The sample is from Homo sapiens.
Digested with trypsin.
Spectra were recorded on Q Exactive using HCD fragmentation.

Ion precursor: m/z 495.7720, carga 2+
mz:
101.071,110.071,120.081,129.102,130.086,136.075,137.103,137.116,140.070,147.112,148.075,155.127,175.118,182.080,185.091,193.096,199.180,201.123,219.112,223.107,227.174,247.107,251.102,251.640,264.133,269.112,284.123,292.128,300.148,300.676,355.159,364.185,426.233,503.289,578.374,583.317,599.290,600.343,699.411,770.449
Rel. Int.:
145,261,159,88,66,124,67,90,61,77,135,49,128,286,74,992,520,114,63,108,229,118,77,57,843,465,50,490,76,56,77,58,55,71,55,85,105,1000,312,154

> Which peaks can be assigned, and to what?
{"Y immonium": 136.075, "y1": 175.118, "int PS": 185.091, "a1": 193.096, "a2": 264.133, "b2": 292.128, "y6^2": 300.676, "int PSAGL": 426.233, "y5": 503.289, "y6-NH3": 583.317, "y6": 600.343, "y7": 699.411, "y8": 770.449}

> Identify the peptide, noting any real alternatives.
(cam)-YAVPSAGLR, probability 0.85

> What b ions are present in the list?
b2.

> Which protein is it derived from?
DNA-dependent protein kinase catalytic subunit (PRKDC, P78527), residues 265 to 273.

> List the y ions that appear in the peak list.
y1, y5, y6, y7 and y8.